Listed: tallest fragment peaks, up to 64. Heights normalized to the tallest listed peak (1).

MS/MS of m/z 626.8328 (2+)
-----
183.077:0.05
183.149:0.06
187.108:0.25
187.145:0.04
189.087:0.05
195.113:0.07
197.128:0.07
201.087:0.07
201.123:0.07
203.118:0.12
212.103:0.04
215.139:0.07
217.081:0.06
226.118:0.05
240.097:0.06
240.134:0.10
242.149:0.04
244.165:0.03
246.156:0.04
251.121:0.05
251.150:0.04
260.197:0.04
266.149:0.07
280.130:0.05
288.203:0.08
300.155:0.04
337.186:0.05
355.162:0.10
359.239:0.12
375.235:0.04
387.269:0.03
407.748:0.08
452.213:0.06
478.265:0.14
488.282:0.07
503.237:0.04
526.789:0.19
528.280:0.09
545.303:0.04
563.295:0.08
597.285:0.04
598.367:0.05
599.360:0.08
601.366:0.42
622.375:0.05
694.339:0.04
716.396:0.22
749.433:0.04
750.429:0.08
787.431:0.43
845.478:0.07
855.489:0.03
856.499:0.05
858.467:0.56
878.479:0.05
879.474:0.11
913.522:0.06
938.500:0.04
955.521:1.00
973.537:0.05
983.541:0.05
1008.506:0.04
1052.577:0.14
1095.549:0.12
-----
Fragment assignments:
955.521: y9
858.467: y8
787.431: y7
601.366: y5
716.396: y6
526.789: y10^2+
478.265: y9^2+
1052.577: y10
359.239: y3
355.162: PAAD internal
240.134: PAA internal
488.282: y4
201.087: b2
266.149: APP internal
195.113: PP internal
452.213: PPAAD internal
337.186: APPA internal
183.077: b2-H2O
280.130: b3-H2O
597.285: PAADLE internal
246.156: y2
300.155: ADL internal
938.500: y9-NH3
Candidate: EAPPAADLELAR (99%)
PTMs: none
Elemental formula: C54H89N15O19
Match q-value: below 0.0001
From protein: Cilia- and flagella-associated protein 206 (LMXM_36_6030, E9AU38)
Measured neutral mass: 1251.651 Da
Stretches of unproven order: E1-A2, A11-R12

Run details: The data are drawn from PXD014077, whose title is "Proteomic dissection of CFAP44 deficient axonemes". The sample is from Leishmania mexicana MHOM/GT/2001/U1103. Experimental condition: strain: MHOM/GT/2001/U1103 Cas9 T7; material: flagellar skeletons (axonemes) of promastigotes; genotype: parental (Cas9 T7); extract: detergent- and salt-insoluble flagellar skeleton fraction. Proteins were cut into peptides with trypsin. MS2 spectra: HCD, acquired on Q Exactive.